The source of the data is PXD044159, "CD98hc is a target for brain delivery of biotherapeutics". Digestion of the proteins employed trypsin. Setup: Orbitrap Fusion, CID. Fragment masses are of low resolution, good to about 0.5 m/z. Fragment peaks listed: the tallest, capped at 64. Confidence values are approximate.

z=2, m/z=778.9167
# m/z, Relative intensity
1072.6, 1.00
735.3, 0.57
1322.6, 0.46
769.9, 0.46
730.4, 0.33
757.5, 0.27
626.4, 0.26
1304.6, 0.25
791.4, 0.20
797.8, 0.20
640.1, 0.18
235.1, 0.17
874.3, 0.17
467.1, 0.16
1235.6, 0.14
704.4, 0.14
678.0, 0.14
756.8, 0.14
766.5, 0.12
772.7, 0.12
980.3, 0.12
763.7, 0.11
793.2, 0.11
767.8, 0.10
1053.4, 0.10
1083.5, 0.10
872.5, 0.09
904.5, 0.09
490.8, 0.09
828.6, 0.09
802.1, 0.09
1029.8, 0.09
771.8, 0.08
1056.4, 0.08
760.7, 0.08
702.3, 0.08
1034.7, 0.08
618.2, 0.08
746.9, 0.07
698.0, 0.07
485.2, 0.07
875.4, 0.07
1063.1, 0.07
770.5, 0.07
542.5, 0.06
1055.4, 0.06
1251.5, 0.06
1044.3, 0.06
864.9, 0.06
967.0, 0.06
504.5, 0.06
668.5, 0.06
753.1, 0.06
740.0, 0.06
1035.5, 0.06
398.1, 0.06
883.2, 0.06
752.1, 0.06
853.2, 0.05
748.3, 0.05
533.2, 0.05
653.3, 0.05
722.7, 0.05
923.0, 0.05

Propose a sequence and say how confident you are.
  PHSYPALSAEQK[TMT6plex] (99%)

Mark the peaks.
y2: 504.5
y4: 704.4
y5: 791.4
y6: 904.5
y8: 1072.6
y9: 1235.6
y9++: 618.2
y10: 1322.6
y11++: 730.4
b2: 235.1
b4: 485.2
b6: 653.3
b10: 1053.4
y10-H2O: 1304.6
b4-H2O: 467.1
b7-H2O: 748.3
precursor-H2O++: 769.9

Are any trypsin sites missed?
Count: 0.